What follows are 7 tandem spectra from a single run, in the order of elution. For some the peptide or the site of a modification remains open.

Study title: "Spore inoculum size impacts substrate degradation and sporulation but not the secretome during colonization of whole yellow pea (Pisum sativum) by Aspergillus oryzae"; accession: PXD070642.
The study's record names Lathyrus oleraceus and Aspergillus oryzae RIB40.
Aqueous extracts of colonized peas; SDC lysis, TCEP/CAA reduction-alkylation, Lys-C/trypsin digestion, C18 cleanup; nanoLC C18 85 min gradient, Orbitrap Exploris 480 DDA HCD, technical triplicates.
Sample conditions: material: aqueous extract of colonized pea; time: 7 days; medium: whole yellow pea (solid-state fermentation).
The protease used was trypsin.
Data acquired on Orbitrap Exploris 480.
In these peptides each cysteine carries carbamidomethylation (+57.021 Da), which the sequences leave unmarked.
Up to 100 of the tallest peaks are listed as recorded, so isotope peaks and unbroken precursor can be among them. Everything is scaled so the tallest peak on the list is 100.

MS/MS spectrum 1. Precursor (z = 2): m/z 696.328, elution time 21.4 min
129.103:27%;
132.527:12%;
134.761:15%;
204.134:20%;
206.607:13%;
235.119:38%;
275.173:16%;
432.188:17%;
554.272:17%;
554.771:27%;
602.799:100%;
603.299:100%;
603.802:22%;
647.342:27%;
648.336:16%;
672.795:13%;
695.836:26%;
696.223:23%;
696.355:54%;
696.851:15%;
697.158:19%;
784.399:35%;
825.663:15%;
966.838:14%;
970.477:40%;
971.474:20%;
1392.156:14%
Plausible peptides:
  ADPHWHGVSEAGK picked at isotope +1 99%
What each peak is:
y2 204.13
y3 275.17
y7 647.34
y8 784.40
y9 970.48
y10^2 554.27
y11^2 602.80
y1-H2O 129.10
parent^2 695.84
int(PH) 235.12
y10^2+i 554.77
y11^2+i 603.30
y11^2+2i 603.80
y9+i 971.47

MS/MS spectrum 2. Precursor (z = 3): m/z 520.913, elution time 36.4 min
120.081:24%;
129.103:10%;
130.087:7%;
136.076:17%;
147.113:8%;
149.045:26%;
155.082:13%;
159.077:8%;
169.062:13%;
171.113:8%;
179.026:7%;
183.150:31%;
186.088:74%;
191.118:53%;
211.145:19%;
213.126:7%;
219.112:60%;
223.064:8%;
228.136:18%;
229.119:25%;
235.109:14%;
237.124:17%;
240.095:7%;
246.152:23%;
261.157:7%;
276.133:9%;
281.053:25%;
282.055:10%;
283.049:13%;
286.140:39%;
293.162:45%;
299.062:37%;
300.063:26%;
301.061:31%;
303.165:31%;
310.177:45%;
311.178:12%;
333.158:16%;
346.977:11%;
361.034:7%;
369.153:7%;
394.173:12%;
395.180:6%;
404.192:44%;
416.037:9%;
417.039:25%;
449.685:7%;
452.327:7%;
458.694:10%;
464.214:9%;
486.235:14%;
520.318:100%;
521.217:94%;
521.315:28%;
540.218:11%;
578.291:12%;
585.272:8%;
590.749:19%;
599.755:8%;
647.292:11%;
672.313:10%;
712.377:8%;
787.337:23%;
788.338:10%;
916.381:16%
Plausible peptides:
  LGPLTYEN(deam)SHSDAR 99%
What each peak is:
y2 246.15
y5 585.27
y6 672.31
y7 787.34
y7^2 394.17
y8 916.38
y8^2 458.69
y9^2 540.22
y10^2 590.75
y11^2 647.29
y12^3 464.21
b2 171.11
y8-H2O^2 449.69
immonium Y 136.08
y7+i 788.34

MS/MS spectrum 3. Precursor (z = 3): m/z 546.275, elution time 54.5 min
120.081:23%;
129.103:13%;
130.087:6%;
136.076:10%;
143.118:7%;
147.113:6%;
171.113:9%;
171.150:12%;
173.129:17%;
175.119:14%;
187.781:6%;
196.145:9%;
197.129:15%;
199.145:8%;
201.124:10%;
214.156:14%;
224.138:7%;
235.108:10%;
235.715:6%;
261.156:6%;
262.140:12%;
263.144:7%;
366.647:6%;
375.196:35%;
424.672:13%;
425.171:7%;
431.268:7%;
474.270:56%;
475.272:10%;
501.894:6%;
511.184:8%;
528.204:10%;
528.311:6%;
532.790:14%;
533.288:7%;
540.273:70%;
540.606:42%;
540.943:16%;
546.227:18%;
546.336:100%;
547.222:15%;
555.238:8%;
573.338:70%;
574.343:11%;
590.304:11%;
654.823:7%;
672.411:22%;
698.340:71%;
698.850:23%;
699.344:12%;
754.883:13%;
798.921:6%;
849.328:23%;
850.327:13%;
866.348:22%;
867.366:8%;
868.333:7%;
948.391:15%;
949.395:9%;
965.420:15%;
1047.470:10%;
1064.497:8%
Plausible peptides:
  QLSEDGVDVVVVAER, carrying a sodium ion in place of a proton (+21.982 Da) at an undetermined site 90%
What each peak is:
y1 175.12
y3 375.20
y4 474.27
y5 573.34
y6 672.41
y10^2 532.79
y11^2 590.30
y12^2 654.82
y13^2 698.34
y14^2 754.88
b8 866.35
b9 965.42
b10 1064.50
b2-H2O 224.14
b5-H2O 555.24
b8-NH3 849.33
b9-NH3 948.39
b10-NH3 1047.47
a2 214.16
parent-H2O^3 540.27
int(VA-CO) 143.12
int(VA) 171.11
int(VV-CO) 171.15
int(LS-CO) 173.13
int(VV) 199.15
int(LS) 201.12
y4+i 475.27
y10^2+i 533.29
parent-H2O^3+i 540.61
parent-H2O^3+2i 540.94
y5+i 574.34
b8-NH3+i 850.33
b9-NH3+i 949.40

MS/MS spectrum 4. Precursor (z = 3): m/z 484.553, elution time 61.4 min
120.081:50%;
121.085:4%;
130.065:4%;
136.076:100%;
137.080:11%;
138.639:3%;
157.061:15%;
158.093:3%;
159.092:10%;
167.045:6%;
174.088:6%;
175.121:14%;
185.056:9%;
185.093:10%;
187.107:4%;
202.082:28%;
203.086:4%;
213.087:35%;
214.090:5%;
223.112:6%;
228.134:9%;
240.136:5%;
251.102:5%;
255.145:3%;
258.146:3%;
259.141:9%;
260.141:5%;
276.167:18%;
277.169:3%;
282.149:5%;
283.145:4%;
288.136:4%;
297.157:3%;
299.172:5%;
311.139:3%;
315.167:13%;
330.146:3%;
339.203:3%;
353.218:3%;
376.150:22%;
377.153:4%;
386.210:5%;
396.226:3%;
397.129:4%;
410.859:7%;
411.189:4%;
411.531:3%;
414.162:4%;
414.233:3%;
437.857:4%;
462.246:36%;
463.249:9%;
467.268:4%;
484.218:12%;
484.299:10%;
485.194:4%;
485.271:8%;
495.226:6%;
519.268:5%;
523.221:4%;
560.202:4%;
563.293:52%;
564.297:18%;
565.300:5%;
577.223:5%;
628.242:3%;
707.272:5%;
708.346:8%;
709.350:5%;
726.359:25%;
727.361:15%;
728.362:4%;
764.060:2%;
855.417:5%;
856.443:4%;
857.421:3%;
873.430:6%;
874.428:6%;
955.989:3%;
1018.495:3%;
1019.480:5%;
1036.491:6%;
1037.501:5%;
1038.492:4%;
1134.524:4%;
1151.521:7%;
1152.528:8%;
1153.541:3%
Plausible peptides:
  SNPDYFYTWTR picked at isotope +2 99%
What each peak is:
y1 175.12
y2 276.17
y3 462.25
y4 563.29
y4^2 282.15
y5 726.36
y6 873.43
y7 1036.49
y8 1151.52
b2 202.08
b4 414.16
b5 577.22
y1-NH3 158.09
y2-NH3 259.14
y3-NH3^2 223.11
y5-H2O 708.35
y6-H2O 855.42
b2-NH3 185.06
b5-NH3 560.20
b6-NH3 707.27
a2 174.09
int(PD-CO) 185.09
int(PD) 213.09
int(TW-CO) 260.14
int(YF-CO) 283.15
int(TW) 288.14
int(YF) 311.14
int(PDY) 376.15
int(PDYF) 523.22
immonium F 120.08
immonium Y 136.08
immonium W 159.09
immonium F+i 121.09
immonium Y+i 137.08
b2+i 203.09
int(PD)+i 214.09
y2+i 277.17
int(PDY)+i 377.15
y3+i 463.25
y4+i 564.30
y4+2i 565.30
y5-H2O+i 709.35
y5+i 727.36
y5+2i 728.36
y6+i 874.43
y7+i 1037.50
y8+i 1152.53
y8+2i 1153.54

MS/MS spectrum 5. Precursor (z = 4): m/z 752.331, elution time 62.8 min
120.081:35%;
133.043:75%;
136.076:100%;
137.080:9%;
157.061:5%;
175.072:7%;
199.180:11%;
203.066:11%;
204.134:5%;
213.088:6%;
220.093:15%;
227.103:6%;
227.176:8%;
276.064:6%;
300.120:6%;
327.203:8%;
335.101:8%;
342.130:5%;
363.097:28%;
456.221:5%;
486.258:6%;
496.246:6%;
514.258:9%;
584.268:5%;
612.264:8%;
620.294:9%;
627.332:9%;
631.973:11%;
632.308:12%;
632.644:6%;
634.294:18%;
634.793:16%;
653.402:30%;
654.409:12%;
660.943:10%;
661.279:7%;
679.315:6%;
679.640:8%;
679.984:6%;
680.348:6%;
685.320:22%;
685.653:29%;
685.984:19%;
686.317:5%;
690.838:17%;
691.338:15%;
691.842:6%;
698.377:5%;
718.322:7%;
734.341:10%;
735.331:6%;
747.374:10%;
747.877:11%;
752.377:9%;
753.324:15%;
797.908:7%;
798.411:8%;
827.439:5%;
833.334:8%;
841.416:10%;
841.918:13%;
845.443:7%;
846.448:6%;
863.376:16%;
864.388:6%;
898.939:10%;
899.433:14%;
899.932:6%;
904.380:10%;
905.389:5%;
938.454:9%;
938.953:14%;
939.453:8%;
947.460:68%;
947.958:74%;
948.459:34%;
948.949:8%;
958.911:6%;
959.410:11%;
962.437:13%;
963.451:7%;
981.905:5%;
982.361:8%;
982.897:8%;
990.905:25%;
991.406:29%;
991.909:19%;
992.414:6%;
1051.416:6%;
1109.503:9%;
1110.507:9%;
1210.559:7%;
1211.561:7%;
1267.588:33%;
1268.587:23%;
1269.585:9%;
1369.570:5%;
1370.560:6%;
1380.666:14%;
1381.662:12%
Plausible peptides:
  ILETGTTFYPEDNGVW(kyn)QM(ox)ADFDHDGK 70%
What each peak is:
y2 204.13
y4 456.22
y6 718.32
y7 833.33
y8 904.38
y9 1051.42
y11 1369.57
y17^2 990.91
y17^3 660.94
b2 227.18
y17-CH4SO^2 958.91
y17-H2O^2 981.91
b7-H2O 698.38
b8-H2O 845.44
a2 199.18
int(PED) 342.13
int(PEDNGV) 612.26
immonium F 120.08
immonium Y 136.08
immonium Y+i 137.08
y17^3+i 661.28
b8-H2O+i 846.45
y8+i 905.39
y17-CH4SO^2+i 959.41
y17^2+i 991.41
y17^2+2i 991.91
y17^2+3i 992.41

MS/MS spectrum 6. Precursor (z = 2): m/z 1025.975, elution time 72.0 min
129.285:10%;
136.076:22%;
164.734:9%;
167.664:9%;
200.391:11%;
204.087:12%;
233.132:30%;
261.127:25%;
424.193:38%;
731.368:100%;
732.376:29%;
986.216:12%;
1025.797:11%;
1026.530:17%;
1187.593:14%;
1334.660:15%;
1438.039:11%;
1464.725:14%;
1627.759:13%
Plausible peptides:
  M(ox)LYYEFDDLLPANSSQK picked at isotope +1 90%
What each peak is:
y7 731.37
y11 1187.59
y12 1334.66
b2 261.13
b3 424.19
a2 233.13
immonium Y 136.08
y7+i 732.38

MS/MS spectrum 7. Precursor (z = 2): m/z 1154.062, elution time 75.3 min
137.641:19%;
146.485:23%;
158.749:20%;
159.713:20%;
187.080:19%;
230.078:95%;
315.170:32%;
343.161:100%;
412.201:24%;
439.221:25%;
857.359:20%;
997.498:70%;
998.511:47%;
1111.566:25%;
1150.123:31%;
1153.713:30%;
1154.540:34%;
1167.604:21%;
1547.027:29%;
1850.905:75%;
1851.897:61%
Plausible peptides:
  DNILPENLDDGLPSQFVYEK picked at isotope +1 90%
What each peak is:
y3 439.22
y8 997.50
y10 1167.60
b2 230.08
b3 343.16
a3 315.17